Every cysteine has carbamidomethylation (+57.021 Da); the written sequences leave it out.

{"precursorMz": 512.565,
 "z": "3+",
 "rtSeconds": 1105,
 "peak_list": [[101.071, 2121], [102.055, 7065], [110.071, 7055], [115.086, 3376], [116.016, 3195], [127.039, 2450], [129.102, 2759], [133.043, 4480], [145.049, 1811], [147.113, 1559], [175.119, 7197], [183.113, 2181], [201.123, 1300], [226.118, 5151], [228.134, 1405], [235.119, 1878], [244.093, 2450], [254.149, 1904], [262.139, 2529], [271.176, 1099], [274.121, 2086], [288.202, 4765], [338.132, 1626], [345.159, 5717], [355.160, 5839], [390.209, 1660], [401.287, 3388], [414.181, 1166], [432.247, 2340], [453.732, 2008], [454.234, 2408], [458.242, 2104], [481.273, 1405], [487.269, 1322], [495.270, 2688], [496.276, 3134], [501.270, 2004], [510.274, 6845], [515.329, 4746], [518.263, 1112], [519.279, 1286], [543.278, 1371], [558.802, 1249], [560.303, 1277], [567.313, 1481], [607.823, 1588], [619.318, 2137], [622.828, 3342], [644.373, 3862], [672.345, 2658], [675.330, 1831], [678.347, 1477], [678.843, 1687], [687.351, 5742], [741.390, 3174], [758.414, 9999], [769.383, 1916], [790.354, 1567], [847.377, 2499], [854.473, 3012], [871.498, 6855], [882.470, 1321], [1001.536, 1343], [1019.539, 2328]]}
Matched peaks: 345.159 is b3, 133.043 is Imm-C(cam), 129.102 is y1-H2O, 262.139 is y2, 847.377 is y8, 432.247 is y4, 101.071 is Imm-Q, 458.242 is b4, 274.121 is b2, 675.330 is y6, 790.354 is y7, 147.113 is y1, 543.278 is y5-NH3, 560.303 is y5
Interpretation: LCALCAGDDQGLDK
Posterior probability: 90%
PTMs: only the fixed ones; Formula: C61H102N18O24S2; Monoisotopic mass: 1534.6756 Da; Explained intensity: 18%; Cleavages seen: 10 of 13; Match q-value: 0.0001

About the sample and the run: Digest: trypsin. These spectra were measured on Orbitrap Exploris 480.